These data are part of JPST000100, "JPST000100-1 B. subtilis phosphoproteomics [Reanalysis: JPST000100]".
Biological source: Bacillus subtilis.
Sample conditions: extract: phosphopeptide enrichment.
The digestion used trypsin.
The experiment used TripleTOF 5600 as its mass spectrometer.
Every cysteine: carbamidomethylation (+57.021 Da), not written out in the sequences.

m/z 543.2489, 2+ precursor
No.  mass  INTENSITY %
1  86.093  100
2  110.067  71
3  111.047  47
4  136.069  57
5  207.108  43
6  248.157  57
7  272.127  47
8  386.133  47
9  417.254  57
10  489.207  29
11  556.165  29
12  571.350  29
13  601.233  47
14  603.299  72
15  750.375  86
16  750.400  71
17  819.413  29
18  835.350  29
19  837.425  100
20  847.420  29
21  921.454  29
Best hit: TM[Oxidation]SFGELER
Confidence in the match: near certain
Mods: oxidation on M2; Chemical formula: C45H72N12O17S; Calculated monoisotopic mass: 1084.4859 Da; Explained intensity: 44%; From protein: Catabolic NAD-specific glutamate dehydrogenase RocG (rocG, P39633); Residues: 125-133; Order taken from the database: T1-M2, G5-E6, L7-R9
Explained peaks:
- L/I immonium, 86.09
- b3-CH4SO, 272.13
- y3, 417.25
- y5, 603.30
- y6, 750.38
- y7-H2O, 819.41
- y7, 837.43